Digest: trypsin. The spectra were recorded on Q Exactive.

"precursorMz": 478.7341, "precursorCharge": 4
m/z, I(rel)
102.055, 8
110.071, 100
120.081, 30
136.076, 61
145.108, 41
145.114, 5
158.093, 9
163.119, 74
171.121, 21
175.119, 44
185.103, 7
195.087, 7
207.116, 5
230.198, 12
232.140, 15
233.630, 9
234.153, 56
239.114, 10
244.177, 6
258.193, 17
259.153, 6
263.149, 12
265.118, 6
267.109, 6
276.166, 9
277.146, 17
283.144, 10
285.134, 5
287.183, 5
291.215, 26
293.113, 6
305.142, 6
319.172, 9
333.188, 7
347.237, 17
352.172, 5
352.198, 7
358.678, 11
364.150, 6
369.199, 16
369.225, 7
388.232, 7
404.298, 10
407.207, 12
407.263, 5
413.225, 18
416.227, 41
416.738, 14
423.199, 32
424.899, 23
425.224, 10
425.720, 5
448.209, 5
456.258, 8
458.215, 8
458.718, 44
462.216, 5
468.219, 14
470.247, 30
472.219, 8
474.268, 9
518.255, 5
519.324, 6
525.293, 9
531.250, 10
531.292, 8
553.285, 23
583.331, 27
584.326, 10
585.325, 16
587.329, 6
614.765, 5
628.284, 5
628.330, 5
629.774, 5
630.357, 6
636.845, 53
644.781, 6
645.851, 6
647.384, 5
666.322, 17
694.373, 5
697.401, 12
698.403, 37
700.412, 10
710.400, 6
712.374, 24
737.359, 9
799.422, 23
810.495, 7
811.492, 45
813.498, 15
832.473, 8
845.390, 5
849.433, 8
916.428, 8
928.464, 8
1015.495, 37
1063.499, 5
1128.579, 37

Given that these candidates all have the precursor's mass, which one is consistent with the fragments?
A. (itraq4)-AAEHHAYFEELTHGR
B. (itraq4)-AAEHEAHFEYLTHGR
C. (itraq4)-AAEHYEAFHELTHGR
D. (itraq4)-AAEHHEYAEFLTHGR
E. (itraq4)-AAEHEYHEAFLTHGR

It's C: (itraq4)-AAEHYEAFHELTHGR. Matched b and y ions per candidate: 11 for A, 10 for B, 19 for C, 10 for D and 12 for E.

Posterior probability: 0.99
Ion assignments: 102.055 [E immonium]; 110.071 [H immonium]; 120.081 [F immonium]; 136.076 [Y immonium]; 145.108 [tag ion]; 158.093 [y1-NH3]; 175.119 [y1]; 185.103 [y3²⁺]; 232.140 [y2]; 277.146 [b4²⁺]; 287.183 [b2]; 352.172 [y3-NH3]; 352.198 [internal LTH]; 358.678 [b5²⁺]; 364.150 [internal YEA]; 369.199 [y3]; 388.232 [a3]; 416.227 [b3]; 423.199 [b6²⁺]; 425.224 [y7²⁺]; 458.718 [b7²⁺]; 470.247 [y4]; 525.293 [a4]; 553.285 [b4]; 583.331 [y5]; 712.374 [y6]; 845.390 [b6]; 849.433 [y7]; 916.428 [b7]; 1063.499 [b8]